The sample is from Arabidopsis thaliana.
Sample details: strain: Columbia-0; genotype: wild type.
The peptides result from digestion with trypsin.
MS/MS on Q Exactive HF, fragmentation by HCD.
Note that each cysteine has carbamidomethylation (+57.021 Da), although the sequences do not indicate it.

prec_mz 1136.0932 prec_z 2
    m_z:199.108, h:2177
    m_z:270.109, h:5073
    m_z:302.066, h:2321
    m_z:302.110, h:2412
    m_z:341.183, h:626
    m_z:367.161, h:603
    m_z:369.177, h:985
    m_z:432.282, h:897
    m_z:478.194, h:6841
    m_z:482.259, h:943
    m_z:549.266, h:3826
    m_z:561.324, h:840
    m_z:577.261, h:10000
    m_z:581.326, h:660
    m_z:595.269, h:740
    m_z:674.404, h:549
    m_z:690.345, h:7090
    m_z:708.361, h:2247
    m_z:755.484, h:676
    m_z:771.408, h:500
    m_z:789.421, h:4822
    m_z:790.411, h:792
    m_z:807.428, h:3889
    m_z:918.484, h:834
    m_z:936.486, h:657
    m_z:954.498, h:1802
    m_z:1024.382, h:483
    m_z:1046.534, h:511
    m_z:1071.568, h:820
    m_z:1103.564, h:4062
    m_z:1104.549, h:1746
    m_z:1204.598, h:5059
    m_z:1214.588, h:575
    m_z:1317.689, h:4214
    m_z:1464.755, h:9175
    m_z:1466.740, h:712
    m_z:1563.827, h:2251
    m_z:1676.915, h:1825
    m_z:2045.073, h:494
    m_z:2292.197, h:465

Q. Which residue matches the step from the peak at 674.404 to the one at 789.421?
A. The distance between the peaks is 115.017, which fits the residue mass of aspartate (D), 115.027.

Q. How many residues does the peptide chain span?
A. 21 residues.

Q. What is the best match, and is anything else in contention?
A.
1) EPPGDVLVFLTGQEDIETAIK - high, 99%

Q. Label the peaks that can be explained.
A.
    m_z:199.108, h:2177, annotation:a2
    m_z:270.109, h:5073, annotation:PGD internal
    m_z:302.066, h:2321, annotation:?
    m_z:302.110, h:2412, annotation:?
    m_z:341.183, h:626, annotation:?
    m_z:367.161, h:603, annotation:PPGD internal
    m_z:369.177, h:985, annotation:PGDV internal
    m_z:432.282, h:897, annotation:y4
    m_z:478.194, h:6841, annotation:b5-H2O
    m_z:482.259, h:943, annotation:PGDVL internal
    m_z:549.266, h:3826, annotation:?
    m_z:561.324, h:840, annotation:y5
    m_z:577.261, h:10000, annotation:b6-H2O
    m_z:581.326, h:660, annotation:PGDVLV internal
    m_z:595.269, h:740, annotation:b6
    m_z:674.404, h:549, annotation:y6
    m_z:690.345, h:7090, annotation:b7-H2O
    m_z:708.361, h:2247, annotation:b7
    m_z:755.484, h:676, annotation:?
    m_z:771.408, h:500, annotation:?
    m_z:789.421, h:4822, annotation:y7
    m_z:790.411, h:792, annotation:?
    m_z:807.428, h:3889, annotation:b8
    m_z:918.484, h:834, annotation:y8
    m_z:936.486, h:657, annotation:b9-H2O
    m_z:954.498, h:1802, annotation:b9
    m_z:1024.382, h:483, annotation:?
    m_z:1046.534, h:511, annotation:y9
    m_z:1071.568, h:820, annotation:y20++
    m_z:1103.564, h:4062, annotation:y10
    m_z:1104.549, h:1746, annotation:?
    m_z:1204.598, h:5059, annotation:y11
    m_z:1214.588, h:575, annotation:?
    m_z:1317.689, h:4214, annotation:y12
    m_z:1464.755, h:9175, annotation:y13
    m_z:1466.740, h:712, annotation:?
    m_z:1563.827, h:2251, annotation:y14
    m_z:1676.915, h:1825, annotation:y15
    m_z:2045.073, h:494, annotation:y19
    m_z:2292.197, h:465, annotation:?

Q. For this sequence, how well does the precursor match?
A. Since the calculated m/z is 1136.0914, the error works out to +1.6 ppm.

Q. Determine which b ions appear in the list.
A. b6, b7, b8 and b9.

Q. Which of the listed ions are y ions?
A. y4, y5, y6, y7, y8, y9, y10, y11, y12, y13, y14, y15, y19 and y20.

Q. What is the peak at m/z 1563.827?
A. m/z 1563.827 is labelled y14, which refers to the last 14 residues (VFLTGQEDIETAIK), charge 1+.